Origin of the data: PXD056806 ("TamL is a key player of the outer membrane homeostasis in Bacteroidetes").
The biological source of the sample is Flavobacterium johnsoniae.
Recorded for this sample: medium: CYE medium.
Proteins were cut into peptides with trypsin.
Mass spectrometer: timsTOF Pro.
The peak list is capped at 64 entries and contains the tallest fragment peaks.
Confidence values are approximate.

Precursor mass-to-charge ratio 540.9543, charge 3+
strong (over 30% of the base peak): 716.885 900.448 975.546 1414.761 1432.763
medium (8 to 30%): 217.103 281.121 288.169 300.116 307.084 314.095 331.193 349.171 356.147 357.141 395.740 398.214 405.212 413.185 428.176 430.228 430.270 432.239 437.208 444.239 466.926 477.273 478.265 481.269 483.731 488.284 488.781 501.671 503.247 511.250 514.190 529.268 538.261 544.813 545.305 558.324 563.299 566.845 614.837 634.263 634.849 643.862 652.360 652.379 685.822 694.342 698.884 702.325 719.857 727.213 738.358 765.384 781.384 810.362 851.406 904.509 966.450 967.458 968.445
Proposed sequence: STEGTGIANLTVKDSK (almost certain)
Mods: none; Protein match: YceI-like domain-containing protein (SAMN05444388_101122, A0A1M5FVA0); Organism: Flavobacterium johnsoniae; Stretches of unproven order: S1-T2, G4-G6, L10-V12, D14-K16
Interpreted peaks: y3 at 349.17; y4 at 477.27; y7^2 at 395.74; y8 at 904.51; y9 at 975.55; y9^2 at 488.28; y10^2 at 544.81; y13^2 at 652.36; y14 at 1432.76; y14^2 at 716.89; y5-H2O at 558.32; y8-NH3^2 at 444.24; y12-H2O^2 at 614.84; y13-NH3^2 at 643.86; y14-H2O at 1414.76; b3-H2O at 300.12; b4-H2O at 357.14; internal-VKDS at 430.23; y9^2+i at 488.78